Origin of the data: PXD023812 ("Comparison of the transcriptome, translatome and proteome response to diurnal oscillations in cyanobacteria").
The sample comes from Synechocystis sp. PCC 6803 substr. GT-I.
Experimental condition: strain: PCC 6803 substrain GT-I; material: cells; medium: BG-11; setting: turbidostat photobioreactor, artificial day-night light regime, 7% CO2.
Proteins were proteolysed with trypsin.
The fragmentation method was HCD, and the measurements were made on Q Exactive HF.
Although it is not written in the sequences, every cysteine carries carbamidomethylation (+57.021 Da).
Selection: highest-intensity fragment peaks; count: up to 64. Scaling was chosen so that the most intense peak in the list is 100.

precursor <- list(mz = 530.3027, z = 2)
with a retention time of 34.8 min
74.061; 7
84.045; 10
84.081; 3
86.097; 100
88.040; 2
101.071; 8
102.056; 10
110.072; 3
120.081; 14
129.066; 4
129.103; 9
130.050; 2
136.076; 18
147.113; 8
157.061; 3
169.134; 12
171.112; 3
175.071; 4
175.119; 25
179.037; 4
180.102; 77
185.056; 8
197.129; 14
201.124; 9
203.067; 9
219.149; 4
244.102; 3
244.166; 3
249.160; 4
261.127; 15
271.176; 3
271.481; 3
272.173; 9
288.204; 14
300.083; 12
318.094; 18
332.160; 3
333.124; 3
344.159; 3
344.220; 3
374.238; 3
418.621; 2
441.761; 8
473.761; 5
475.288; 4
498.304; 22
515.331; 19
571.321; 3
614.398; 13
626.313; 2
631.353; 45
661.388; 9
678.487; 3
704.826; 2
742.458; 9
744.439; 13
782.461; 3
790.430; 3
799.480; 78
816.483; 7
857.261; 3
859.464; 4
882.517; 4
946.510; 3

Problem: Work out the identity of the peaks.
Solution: 175.119 y1+ +R | 288.204 y2+ +I | 515.331 y4+ +NL | 614.398 y5+ +V | 742.458 y6+ +Q | 799.480 y7+ +G | 946.510 y8+ +M(ox) | 473.761 y8++ | 261.127 b2+ +LM(ox) | 271.176 y2-NH3+ | 498.304 y4-NH3+ | 882.517 y8-CH4SO+ | 441.761 y8-CH4SO++ | 197.129 b2-CH4SO+ | 333.124 M(ox)GQ internal | 84.045 Q-NH3 immonium | 86.097 L/I immonium | 101.071 Q immonium

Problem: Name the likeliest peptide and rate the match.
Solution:
1. LM(ox)GQVNLIR (99%)

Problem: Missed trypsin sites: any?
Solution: No.